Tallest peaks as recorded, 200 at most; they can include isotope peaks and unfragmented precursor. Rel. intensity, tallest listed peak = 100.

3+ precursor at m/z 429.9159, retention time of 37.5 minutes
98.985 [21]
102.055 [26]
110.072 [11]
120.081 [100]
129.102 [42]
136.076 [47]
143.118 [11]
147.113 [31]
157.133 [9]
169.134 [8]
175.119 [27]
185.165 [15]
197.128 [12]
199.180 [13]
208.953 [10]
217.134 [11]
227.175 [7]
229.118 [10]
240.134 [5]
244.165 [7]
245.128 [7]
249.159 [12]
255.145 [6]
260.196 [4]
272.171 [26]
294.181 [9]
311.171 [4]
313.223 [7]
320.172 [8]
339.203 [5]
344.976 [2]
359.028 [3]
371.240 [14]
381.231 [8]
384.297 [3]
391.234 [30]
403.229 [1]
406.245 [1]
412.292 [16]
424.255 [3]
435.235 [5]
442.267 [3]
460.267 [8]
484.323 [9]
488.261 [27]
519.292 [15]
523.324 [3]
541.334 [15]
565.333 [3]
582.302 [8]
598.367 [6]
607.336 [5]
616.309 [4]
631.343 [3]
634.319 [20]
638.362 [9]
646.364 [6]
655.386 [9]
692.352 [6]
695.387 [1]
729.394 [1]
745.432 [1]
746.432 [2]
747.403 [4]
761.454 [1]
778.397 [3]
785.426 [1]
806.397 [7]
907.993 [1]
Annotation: 102.055 is imm E, 120.081 is imm F, 129.102 is y1-H2O, 147.113 is y1, 294.181 is y2, 313.223 is b3, 384.297 is a4, 391.234 is y3, 412.292 is b4, 488.261 is y9++, 519.292 is y5, 523.324 is b5-H2O, 541.334 is b5, 616.309 is y6-H2O, 634.319 is y6, 729.394 is y7-H2O, 747.403 is y7
Proposed peptide: KALVELDGAPFK (prob. 0.99)
Precursor mass error: +1.9 ppm | Bonds covered: 8 of 11 | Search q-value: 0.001 | Precursor neutral mass: 1286.726 Da
Looks chimeric with: RYPAFGNLVPR [z=3] - 175.119 is y1, 272.171 is y2, 320.172 is b2, 371.240 is y3, 484.323 is y4, 598.367 is y5, 655.386 is y6, 692.352 is b6, 806.397 is b7

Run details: Proteins were cut into peptides with trypsin. Measured on Q Exactive HF.